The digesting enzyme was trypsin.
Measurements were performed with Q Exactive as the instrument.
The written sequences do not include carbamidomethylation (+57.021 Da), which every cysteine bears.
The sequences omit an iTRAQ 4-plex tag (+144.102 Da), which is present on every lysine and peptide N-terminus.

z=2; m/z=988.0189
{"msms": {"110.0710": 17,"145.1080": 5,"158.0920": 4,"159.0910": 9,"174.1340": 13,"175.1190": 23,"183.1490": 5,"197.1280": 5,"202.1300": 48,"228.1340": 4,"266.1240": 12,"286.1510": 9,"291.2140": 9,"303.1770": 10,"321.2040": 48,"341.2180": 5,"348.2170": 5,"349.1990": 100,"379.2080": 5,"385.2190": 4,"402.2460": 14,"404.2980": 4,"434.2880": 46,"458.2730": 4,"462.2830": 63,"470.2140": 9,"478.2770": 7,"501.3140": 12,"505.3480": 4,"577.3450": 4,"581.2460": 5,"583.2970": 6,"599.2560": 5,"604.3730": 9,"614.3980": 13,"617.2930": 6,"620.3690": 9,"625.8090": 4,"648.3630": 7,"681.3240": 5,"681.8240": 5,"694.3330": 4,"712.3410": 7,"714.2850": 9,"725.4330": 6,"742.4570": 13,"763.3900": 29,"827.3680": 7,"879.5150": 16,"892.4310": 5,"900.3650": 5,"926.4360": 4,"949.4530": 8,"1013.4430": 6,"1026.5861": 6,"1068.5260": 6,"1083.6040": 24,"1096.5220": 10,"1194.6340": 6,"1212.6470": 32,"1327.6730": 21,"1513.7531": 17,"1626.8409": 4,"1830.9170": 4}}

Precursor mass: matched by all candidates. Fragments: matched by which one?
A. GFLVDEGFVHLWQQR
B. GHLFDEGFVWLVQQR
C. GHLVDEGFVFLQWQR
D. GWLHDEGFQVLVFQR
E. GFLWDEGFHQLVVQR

(E)

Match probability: 0.99
Annotation:
b(2): 349.1990
b(3): 462.2830
a(2): 321.2040
b(1): 202.1300
a(3): 434.2880
y(10): 1212.6470
b(5): 763.3900
y(9): 1083.6040
y(1): 175.1190
y(11): 1327.6730
immonium H: 110.0710
y(12): 1513.7531
y(7): 879.5150
y(3): 402.2460
y(5): 614.3980
y(6): 742.4570
a(1): 174.1340
internal HQ: 266.1240
y(4): 501.3140
b(8): 1096.5220
y(2): 303.1770
immonium W: 159.0910
a(4): 620.3690
internal GFHQ: 470.2140
y(2)-NH3: 286.1510
b(7): 949.4530
internal HQLV: 478.2770
b(4): 648.3630
a(8): 1068.5260
y(8): 1026.5861
y(6)-NH3: 725.4330
y(10)-H2O: 1194.6340
b(9)++: 617.2930
b(6): 892.4310
b(10)++ isotope: 681.8240
tag ion: 145.1080
b(10)++: 681.3240
internal QLV: 341.2180
internal HQL: 379.2080
y(3)-NH3: 385.2190
internal VQ: 228.1340
y(13): 1626.8409
y(1)-NH3: 158.0920